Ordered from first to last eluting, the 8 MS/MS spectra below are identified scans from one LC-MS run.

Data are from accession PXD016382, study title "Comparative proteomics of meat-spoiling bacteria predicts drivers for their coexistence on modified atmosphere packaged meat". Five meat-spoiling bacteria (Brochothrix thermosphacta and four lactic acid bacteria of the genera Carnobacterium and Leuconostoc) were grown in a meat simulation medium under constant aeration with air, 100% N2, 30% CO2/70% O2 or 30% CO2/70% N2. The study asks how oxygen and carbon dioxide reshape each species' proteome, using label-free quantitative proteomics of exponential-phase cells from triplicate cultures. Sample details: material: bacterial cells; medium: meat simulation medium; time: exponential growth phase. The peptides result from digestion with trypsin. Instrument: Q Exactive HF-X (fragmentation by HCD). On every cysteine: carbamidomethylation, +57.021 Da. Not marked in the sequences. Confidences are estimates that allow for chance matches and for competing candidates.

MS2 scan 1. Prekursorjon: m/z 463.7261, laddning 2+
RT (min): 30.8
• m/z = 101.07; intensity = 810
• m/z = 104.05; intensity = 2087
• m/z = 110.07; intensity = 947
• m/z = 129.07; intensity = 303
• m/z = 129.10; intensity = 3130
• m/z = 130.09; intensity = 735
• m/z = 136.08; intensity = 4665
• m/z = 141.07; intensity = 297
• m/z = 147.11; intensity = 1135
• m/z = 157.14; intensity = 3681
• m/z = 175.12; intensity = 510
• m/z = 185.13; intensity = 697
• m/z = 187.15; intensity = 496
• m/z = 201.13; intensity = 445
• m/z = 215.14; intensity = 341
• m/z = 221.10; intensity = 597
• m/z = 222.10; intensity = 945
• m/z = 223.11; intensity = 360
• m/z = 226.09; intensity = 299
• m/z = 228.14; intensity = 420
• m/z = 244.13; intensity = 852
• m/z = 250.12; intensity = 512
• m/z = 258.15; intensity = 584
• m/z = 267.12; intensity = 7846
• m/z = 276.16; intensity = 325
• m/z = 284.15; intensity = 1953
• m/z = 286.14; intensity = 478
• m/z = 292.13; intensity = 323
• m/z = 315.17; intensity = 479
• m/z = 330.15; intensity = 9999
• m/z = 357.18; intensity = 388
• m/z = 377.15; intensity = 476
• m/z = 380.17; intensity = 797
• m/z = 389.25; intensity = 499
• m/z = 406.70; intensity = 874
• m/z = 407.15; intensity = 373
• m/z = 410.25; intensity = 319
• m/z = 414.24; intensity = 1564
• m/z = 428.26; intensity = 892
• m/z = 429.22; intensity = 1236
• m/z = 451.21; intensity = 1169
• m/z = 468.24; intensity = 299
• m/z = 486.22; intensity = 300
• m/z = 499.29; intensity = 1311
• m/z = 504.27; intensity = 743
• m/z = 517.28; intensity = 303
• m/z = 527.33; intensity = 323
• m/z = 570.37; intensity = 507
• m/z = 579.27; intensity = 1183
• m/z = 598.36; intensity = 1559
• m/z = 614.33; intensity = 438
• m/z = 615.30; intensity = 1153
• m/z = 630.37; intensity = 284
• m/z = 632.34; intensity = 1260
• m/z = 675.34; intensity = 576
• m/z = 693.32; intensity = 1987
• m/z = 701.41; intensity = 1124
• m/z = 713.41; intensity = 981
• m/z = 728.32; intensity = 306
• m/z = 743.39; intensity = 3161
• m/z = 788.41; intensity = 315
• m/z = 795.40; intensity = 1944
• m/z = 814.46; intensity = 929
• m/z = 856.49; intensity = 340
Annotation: 147.11 y1 +K, 276.16 y2 +E, 389.25 y3 +L, 504.27 y4 +D, 632.34 y5 +Q, 795.40 y6 +Y, 129.10 y1-H2O, 130.09 y1-NH3, 258.15 y2-H2O, 614.33 y5-H2O, 615.30 y5-NH3, 267.12 a2, 357.18 int QDL, 101.07 immonium Q, 104.05 immonium M, 136.08 immonium Y
Possible sequences:
* MYQDLEK [0.99]
Molecular formula: C40H63N9O14S; Calculated monoisotopic mass: 925.4215 Da; Explained intensity: 36%; Order taken from the database: none

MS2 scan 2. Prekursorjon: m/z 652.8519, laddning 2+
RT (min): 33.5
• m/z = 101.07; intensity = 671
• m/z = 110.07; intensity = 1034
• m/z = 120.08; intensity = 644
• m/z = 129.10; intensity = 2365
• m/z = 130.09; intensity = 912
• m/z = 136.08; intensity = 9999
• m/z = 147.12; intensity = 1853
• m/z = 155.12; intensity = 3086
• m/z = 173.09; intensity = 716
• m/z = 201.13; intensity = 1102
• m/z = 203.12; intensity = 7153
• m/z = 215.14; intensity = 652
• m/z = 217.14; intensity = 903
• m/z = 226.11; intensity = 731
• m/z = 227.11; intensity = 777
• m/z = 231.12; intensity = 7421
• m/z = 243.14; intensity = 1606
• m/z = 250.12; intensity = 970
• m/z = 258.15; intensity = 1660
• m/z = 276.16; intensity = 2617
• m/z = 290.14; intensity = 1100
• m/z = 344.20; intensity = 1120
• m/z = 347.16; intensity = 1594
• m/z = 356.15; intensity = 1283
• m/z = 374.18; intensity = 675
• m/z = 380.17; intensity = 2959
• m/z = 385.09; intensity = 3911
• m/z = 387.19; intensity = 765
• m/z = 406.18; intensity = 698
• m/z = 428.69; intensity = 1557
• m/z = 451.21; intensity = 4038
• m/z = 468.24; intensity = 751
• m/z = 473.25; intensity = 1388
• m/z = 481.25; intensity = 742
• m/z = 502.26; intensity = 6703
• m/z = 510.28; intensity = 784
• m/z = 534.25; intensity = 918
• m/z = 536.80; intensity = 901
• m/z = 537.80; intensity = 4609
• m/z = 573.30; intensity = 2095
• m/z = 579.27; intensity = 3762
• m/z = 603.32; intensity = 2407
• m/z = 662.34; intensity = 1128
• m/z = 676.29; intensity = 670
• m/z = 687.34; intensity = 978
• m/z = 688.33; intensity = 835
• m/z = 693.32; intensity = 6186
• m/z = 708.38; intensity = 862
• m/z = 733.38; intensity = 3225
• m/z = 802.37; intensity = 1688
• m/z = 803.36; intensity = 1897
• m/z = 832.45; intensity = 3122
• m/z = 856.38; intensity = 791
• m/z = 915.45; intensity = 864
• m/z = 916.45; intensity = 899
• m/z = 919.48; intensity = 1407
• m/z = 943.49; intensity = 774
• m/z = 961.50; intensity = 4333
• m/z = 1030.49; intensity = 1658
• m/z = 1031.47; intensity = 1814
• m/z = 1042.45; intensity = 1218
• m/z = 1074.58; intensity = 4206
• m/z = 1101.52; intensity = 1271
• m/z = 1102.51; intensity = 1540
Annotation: 147.12 y1 +K, 276.16 y2 +E, 534.25 y4 +EE, 662.34 y5 +K, 733.38 y6 +A, 832.45 y7 +V, 961.50 y8 +E, 481.25 y8^2, 1074.58 y9 +I, 537.80 y9^2, 603.32 y10^2 +M, 231.12 b2 +VM, 344.20 b3 +I, 473.25 b4 +E, 129.10 y1-H2O, 130.09 y1-NH3, 258.15 y2-H2O, 387.19 y3-H2O, 943.49 y8-H2O, 203.12 a2, 374.18 int MIE
Possible sequences:
* VMIEVAKEEEK [0.99]
Molecular formula: C56H97N13O20S; Calculated monoisotopic mass: 1303.6694 Da; Explained intensity: 40%; Order taken from the database: none

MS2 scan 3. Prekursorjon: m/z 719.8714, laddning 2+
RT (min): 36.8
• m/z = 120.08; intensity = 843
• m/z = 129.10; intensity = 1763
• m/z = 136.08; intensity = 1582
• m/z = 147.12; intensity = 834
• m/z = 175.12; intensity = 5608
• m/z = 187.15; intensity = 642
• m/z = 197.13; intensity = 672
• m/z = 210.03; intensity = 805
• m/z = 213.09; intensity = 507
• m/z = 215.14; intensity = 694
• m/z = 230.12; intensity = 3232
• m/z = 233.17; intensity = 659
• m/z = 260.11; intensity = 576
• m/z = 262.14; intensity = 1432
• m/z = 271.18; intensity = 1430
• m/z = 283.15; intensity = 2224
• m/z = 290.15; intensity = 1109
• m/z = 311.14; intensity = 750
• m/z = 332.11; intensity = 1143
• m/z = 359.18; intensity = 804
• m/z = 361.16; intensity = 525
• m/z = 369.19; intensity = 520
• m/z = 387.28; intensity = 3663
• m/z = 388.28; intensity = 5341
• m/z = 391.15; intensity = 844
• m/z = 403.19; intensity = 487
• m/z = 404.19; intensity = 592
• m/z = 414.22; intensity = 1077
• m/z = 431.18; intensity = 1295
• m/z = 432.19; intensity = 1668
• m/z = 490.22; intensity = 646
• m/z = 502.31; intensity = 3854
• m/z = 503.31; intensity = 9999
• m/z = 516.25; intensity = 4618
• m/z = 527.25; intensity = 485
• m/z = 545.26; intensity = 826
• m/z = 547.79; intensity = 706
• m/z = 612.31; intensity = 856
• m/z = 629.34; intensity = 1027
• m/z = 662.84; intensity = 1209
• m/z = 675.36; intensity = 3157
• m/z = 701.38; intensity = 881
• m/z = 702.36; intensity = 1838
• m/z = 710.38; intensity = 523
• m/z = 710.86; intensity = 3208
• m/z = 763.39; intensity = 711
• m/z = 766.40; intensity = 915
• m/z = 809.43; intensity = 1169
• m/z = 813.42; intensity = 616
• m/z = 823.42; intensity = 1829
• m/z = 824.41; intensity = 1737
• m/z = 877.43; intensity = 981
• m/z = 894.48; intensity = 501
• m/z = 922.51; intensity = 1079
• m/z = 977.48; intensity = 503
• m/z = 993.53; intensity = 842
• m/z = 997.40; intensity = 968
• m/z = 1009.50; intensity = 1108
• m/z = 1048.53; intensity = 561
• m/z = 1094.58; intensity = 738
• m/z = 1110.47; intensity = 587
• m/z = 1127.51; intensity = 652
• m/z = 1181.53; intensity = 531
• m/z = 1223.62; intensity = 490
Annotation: 147.12 y1 +K, 262.14 y2 +D, 1009.50 y9, 545.26 b5, 877.43 y8-NH3, 213.09 b2-H2O, 527.25 b5-H2O, 710.86 precursor-H2O^2, 136.08 immonium Y
Possible sequences:
* ETAKDYADIAVDK [0.90]
Molecular formula: C62H99N15O24; Calculated monoisotopic mass: 1437.6987 Da; Explained intensity: 12%; Order taken from the database: E1-K4, Y6-V11

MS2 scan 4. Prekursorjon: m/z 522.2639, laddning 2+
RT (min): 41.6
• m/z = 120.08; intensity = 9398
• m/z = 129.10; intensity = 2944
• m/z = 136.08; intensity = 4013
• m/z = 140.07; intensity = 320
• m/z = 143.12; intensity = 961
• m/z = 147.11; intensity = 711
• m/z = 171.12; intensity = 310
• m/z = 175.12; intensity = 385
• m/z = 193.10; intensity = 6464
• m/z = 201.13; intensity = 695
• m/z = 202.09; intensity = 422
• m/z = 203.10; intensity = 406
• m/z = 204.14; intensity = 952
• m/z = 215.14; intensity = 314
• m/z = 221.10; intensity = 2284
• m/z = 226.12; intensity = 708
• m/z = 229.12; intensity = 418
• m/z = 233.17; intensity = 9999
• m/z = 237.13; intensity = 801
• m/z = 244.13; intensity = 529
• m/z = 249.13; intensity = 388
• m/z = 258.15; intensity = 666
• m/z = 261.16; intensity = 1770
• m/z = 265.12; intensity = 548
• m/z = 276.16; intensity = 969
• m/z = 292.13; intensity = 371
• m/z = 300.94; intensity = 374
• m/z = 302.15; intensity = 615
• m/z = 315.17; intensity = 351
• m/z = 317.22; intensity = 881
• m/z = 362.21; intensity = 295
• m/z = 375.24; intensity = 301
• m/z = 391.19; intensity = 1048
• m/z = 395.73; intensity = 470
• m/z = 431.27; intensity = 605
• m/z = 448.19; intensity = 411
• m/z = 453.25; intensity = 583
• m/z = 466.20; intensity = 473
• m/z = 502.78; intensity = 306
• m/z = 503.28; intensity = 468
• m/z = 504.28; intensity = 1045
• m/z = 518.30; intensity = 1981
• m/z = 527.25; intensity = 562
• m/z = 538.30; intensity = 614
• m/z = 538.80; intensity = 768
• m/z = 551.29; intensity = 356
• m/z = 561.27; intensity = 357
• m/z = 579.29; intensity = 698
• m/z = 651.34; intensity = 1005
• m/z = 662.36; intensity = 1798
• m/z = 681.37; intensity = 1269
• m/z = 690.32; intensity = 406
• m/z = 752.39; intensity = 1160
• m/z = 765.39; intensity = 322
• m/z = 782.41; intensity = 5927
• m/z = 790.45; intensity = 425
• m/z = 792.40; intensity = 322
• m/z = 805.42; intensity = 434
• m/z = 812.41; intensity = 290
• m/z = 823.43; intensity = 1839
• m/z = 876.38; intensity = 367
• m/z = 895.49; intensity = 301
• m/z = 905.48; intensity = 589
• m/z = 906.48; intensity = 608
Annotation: 147.11 y1 +K, 276.16 y2 +E, 391.19 y3 +D, 504.28 y4 +I, 651.34 y5 +F, 752.39 y6 +T, 823.43 y7 +A, 221.10 b2 +GY, 292.13 b3 +A, 129.10 y1-H2O, 258.15 y2-H2O, 805.42 y7-H2O, 193.10 a2, 120.08 immonium F, 136.08 immonium Y
Possible sequences:
* GYATFIDEK [0.99]
Molecular formula: C48H70N10O16; Calculated monoisotopic mass: 1042.4971 Da; Explained intensity: 44%; Order taken from the database: G1-Y2
Probable second peptide in the scan: FITYSNLGK, charge 2, m/z 521.79; its peaks: 204.14 y2, 261.16 b2, 317.22 y3, 362.21 b3, 431.27 y4, 518.30 y5, 681.37 y6, 782.41 y7, 895.49 y8

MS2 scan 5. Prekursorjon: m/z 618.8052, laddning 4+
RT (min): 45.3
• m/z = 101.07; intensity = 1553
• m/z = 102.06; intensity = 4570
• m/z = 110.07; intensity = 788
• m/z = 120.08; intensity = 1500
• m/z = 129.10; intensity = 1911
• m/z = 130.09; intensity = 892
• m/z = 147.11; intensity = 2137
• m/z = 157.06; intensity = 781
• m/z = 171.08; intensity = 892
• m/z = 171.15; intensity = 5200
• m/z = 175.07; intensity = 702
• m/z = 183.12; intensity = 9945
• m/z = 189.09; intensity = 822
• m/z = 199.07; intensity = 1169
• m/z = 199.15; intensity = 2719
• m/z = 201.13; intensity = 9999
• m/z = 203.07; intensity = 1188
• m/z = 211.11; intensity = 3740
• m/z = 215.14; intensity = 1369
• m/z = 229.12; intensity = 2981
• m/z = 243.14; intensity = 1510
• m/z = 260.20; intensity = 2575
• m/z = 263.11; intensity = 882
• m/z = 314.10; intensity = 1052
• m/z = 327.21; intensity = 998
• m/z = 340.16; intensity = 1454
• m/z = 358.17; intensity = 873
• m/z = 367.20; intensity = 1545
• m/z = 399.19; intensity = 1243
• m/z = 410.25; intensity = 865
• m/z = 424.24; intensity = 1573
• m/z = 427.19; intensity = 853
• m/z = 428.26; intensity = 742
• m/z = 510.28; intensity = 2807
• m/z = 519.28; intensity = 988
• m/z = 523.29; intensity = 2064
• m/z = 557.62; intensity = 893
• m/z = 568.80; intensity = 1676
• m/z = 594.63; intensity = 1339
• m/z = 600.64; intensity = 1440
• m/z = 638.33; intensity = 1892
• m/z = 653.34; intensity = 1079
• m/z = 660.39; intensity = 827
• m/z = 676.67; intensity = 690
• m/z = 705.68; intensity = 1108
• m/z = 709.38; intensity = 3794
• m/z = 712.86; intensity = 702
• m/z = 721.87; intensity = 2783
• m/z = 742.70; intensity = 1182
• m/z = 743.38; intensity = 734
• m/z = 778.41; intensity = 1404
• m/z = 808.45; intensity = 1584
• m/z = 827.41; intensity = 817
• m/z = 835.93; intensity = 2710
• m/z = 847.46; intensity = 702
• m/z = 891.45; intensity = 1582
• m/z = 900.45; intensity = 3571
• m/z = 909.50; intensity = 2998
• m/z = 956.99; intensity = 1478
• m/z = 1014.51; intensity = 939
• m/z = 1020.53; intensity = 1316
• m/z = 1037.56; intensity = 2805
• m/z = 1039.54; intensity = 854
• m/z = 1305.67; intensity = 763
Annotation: 147.11 y1 +K, 260.20 y2 +L, 847.46 y7, 424.24 y7^2, 1305.67 y11, 653.34 y11^2, 721.87 y12^2 +H, 778.41 y13^2 +I, 519.28 y13^3, 835.93 y14^2 +D, 557.62 y14^3, 900.45 y15^2 +E, 600.64 y15^3, 956.99 y16^2 +L, 638.33 y16^3, 1014.51 y17^2 +D, 676.67 y17^3, 705.68 y18^3 +S, 229.12 b2 +EV, 358.17 b3 +E, 129.10 y1-H2O, 130.09 y1-NH3, 712.86 y12-H2O^2, 827.41 y14-NH3^2, 891.45 y15-H2O^2, 211.11 b2-H2O, 340.16 b3-H2O, 427.19 b4-H2O, 102.06 a1, 201.13 a2, 175.07 int SD-CO, 203.07 int SD, 215.14 int LE-CO, 243.14 int LE, 110.07 immonium H
Possible sequences:
* EVESDLEDIHTELDSNKEELK [0.99]
Molecular formula: C103H166N26O44; Calculated monoisotopic mass: 2471.1551 Da; Explained intensity: 54%; Order taken from the database: E1-V2, T11-D14, S15-E19

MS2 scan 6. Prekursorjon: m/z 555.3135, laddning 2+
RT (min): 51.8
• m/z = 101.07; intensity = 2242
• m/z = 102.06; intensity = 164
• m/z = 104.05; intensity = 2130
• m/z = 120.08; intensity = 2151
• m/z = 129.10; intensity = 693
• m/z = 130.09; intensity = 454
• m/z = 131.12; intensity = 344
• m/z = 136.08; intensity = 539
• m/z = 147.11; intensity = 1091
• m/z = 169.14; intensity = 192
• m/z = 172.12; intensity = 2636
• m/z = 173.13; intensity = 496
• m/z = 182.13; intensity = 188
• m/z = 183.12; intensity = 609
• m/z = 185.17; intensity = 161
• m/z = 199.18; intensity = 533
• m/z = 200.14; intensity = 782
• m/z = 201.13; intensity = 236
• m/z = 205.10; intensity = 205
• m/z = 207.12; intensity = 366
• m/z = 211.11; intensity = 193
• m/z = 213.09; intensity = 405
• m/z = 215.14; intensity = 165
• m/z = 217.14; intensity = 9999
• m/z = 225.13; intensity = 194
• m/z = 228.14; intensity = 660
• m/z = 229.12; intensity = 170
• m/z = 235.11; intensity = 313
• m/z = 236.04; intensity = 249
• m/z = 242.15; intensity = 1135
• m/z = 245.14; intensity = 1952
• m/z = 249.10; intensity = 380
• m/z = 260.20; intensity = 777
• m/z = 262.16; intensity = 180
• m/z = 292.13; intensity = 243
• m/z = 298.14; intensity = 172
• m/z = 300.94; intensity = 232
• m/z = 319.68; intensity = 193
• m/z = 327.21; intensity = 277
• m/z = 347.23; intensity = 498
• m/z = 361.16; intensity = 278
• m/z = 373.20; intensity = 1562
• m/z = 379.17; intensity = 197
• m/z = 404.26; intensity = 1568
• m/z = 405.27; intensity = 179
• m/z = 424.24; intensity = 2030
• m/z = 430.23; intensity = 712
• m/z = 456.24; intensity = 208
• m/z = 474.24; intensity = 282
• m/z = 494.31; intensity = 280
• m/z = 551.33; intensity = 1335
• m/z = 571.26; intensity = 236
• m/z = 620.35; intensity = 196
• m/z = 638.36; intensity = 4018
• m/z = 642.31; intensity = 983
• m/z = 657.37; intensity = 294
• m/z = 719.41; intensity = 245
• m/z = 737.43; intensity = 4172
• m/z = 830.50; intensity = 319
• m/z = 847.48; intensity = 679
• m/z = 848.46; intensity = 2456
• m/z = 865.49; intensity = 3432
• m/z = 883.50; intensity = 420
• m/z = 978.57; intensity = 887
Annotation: 147.11 y1 +K, 260.20 y2 +L, 347.23 y3 +S, 404.26 y4 +G, 551.33 y5 +F, 638.36 y6 +S, 319.68 y6^2, 737.43 y7 +V, 865.49 y8 +Q, 978.57 y9 +L, 245.14 b2 +ML, 373.20 b3 +Q, 129.10 y1-H2O, 130.09 y1-NH3, 620.35 y6-H2O, 719.41 y7-H2O, 847.48 y8-H2O, 848.46 y8-NH3, 424.24 y8-H2O^2, 217.14 a2, 173.13 int SL-CO, 183.12 int SL-H2O, 200.14 int QV-CO, 201.13 int SL, 205.10 int FG, 207.12 int SF-CO, 228.14 int QV, 235.11 int SF, 242.15 int LQ, 292.13 int SFG, 379.17 int SFGS, 101.07 immonium Q, 104.05 immonium M, 120.08 immonium F
Possible sequences:
* MLQVSFGSLK [0.99]
Molecular formula: C50H84N12O14S; Calculated monoisotopic mass: 1108.5951 Da; Explained intensity: 81%; Order taken from the database: none

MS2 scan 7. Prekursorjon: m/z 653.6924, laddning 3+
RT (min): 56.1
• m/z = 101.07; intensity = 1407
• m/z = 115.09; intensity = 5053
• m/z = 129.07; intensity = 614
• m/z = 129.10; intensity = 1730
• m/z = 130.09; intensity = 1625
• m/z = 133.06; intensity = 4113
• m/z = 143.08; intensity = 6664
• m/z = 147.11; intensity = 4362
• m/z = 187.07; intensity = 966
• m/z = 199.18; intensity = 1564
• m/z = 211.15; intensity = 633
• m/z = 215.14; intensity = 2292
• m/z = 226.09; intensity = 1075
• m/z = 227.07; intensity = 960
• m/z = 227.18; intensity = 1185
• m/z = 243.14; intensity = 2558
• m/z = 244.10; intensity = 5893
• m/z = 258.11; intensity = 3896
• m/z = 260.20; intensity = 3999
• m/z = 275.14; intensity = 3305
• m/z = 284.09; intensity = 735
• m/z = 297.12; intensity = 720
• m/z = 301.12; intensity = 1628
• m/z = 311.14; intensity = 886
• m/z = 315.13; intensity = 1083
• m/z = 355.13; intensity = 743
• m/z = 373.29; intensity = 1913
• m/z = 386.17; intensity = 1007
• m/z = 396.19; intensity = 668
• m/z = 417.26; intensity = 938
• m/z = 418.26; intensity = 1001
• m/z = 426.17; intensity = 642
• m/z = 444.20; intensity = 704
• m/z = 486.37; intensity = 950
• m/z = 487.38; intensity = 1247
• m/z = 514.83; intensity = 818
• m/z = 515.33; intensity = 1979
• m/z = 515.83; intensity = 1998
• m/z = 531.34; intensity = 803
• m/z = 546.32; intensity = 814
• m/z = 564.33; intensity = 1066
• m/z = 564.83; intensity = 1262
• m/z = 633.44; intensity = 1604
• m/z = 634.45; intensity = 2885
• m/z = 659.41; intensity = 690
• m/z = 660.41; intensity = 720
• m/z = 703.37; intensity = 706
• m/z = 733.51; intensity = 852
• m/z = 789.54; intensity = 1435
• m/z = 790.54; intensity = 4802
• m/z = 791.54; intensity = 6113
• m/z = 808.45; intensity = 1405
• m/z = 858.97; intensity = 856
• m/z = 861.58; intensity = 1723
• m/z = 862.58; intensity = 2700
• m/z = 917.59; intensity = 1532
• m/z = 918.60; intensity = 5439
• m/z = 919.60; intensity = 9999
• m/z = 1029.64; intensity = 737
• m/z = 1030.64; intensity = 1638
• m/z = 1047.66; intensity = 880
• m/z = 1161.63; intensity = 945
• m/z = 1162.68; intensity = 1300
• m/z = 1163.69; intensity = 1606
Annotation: 147.11 y1 +K, 1161.63 y10, 703.37 y12^2 +MI, 808.45 y14^2 +PI, 858.97 y15^2 +T, 243.14 b2 +IE, 129.10 y1-H2O, 130.09 y1-NH3, 215.14 a2
Possible sequences:
* IETPIMILTAKDDELEK [0.90]
Molecular formula: C86H147N19O30S; Calculated monoisotopic mass: 1958.0282 Da; Explained intensity: 13%; Order taken from the database: I1-E2, P4-I5, M6-I7, L8-E16

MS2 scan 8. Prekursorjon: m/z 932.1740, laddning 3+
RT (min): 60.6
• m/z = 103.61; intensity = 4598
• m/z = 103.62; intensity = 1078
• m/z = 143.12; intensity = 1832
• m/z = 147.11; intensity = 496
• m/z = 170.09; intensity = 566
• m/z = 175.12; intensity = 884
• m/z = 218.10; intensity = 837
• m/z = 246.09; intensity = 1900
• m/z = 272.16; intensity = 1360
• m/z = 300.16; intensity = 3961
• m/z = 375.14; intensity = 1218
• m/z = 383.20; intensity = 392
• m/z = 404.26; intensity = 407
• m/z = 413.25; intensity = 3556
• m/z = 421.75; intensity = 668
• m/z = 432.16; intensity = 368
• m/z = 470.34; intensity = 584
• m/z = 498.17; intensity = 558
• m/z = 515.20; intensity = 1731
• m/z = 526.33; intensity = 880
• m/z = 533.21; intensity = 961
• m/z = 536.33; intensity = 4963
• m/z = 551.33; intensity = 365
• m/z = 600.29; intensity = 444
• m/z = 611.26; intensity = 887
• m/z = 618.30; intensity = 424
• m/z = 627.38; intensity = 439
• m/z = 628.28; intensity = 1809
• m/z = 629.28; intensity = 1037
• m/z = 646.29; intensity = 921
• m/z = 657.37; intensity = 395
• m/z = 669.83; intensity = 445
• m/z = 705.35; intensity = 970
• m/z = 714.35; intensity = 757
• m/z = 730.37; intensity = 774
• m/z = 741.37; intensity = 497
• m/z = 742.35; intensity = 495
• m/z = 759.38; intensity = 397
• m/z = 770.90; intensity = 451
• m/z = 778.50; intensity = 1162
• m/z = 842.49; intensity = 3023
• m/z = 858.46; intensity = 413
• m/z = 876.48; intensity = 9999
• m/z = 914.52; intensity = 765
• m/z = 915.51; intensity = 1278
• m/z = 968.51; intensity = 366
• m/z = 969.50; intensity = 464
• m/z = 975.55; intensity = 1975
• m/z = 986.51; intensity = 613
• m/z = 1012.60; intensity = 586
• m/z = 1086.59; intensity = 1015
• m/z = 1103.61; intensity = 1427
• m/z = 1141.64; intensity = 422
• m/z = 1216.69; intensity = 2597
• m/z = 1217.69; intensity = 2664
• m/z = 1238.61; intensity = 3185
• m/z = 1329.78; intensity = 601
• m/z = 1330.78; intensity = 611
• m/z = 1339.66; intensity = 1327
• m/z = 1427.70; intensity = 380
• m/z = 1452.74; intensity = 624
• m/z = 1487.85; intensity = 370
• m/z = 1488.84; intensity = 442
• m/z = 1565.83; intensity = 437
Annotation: 147.11 y1 +K, 470.34 y4 +PLL, 842.49 y8, 421.75 y8^2, 1012.60 y10 +GL, 1141.64 y11 +E, 1427.70 b14, 714.35 b14^2, 770.90 b15^2 +I, 657.37 y6-NH3, 778.50 y8-CH4SO, 669.83 b13-H2O^2, 705.35 b14-H2O^2
Possible sequences:
* YLTAGESHGPELTAIIEGLPAGM[+15.9949]PLLK [0.90]
Molecular formula: C126H204N30O39S; Calculated monoisotopic mass: 2793.4623 Da; Explained intensity: 13%; Order taken from the database: Y1-A14, G18-L19, P20-M23, P24-L26